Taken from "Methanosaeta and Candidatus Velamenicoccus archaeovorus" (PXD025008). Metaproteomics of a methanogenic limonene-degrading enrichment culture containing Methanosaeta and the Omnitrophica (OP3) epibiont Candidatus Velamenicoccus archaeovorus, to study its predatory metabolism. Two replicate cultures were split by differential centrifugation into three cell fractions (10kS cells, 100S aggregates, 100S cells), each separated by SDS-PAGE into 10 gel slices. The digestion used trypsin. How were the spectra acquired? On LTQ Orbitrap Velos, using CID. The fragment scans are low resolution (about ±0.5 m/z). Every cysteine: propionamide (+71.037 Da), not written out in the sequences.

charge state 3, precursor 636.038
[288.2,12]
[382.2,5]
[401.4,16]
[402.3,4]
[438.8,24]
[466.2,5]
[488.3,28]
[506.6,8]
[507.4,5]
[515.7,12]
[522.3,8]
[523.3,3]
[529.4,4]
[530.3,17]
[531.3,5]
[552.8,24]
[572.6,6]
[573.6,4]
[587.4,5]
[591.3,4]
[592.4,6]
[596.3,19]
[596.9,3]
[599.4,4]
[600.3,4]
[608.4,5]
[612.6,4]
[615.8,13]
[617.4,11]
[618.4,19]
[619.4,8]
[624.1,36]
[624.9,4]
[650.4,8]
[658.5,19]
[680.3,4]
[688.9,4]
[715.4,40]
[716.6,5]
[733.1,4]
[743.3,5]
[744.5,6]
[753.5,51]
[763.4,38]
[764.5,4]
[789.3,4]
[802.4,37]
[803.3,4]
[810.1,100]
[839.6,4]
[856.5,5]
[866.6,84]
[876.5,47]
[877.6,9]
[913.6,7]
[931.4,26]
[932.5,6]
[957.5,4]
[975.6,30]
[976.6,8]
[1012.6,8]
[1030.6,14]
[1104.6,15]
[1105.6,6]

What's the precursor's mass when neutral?
1905.092 Da, found by subtracting 1.00728 from the m/z and multiplying the difference by 3.

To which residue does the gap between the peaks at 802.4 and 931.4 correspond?
Measured gap 129.0 versus residue mass 129.0: a match to glutamate (E).

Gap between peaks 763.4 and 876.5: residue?
The gap is 113.1, which matches leucine or isoleucine (L/I), residue mass 113.1.

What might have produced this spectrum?
* LPTPIQIIVESGQELIR, 99%

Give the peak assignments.
288.2 y(2)
401.4 y(3)
402.3 y(3) 13C
438.8 b(8) 2+
466.2 y(8) 2+
488.3 b(9) 2+
515.7 y(9) 2+
522.3 b(5)
523.3 b(5) 13C
530.3 y(4)
531.3 y(4) 13C
552.8 b(10) 2+
596.3 b(11) 2+
615.8 b(12)-H2O 2+
624.9 b(12) 2+
650.4 b(6)
658.5 y(5)
688.9 b(13) 2+
715.4 y(6)
716.6 y(6) 13C
753.5 b(14) 2+
763.4 b(7)
764.5 b(7) 13C
802.4 y(7)
803.3 y(7) 13C
810.1 b(15) 2+
866.6 b(16) 2+
876.5 b(8)
877.6 b(8) 13C
931.4 y(8)
932.5 y(8) 13C
975.6 b(9)
976.6 b(9) 13C
1030.6 y(9)
1104.6 b(10)
1105.6 b(10) 13C

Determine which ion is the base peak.
The signal at m/z 810.1 corresponds to b(15) 2+, namely the first 15 residues (LPTPIQIIVESGQEL), charge 2+.

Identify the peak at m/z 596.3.
You are looking at b(11) 2+ at m/z 596.3, which corresponds to the first 11 residues (LPTPIQIIVES), charge 2+.